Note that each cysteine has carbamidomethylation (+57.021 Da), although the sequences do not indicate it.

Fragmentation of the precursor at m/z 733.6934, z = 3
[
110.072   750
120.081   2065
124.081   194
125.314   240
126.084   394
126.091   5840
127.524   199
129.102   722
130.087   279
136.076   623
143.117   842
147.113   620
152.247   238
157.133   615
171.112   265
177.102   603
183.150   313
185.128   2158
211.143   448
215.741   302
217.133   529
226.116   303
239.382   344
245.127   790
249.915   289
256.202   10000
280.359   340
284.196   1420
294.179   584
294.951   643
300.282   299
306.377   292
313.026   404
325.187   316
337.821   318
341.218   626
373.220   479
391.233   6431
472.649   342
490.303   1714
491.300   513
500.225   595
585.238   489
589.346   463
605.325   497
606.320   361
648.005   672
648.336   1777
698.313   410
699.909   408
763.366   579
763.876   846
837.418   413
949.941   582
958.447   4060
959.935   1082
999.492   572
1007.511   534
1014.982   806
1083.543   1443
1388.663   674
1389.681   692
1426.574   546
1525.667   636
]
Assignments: 110.072 is imm. H; 120.081 is imm. F; 129.102 is y1-H2O; 130.087 is y1-NH3; 136.076 is imm. Y; 143.117 is a1; 147.113 is y1; 171.112 is b1; 217.133 is PF-CO internal; 245.127 is PF internal; 256.202 is a2; 284.196 is b2; 294.179 is y2; 341.218 is b3; 373.220 is y3-H2O; 391.233 is y3; 490.303 is y4; 605.325 is y5; 763.366 is y13^2; 949.941 is y17-NH3^2; 958.447 is y17^2; 1014.982 is y18^2; 1083.543 is y9; 1388.663 is y12
Putative peptide: [Acetyl]-KLGADFHGTFSYLDDVPFK 85% / anything else 15%
PTMs: acetylation on the N-terminus
Elemental formula: C104H147N23O30
Theoretical neutral mass: 2198.0684 Da
Mass error: -4.6 ppm
Backbone bonds with an ion: 11 of 18
From protein: Ubiquitin-associated protein 1 (UBAP1, Q9NZ09)
Residues: 5-23
Taxon: Homo sapiens
Observed mass: 2198.058 Da

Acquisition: organism=Homo sapiens. Cleaved with trypsin. Ion dissociation was performed by HCD.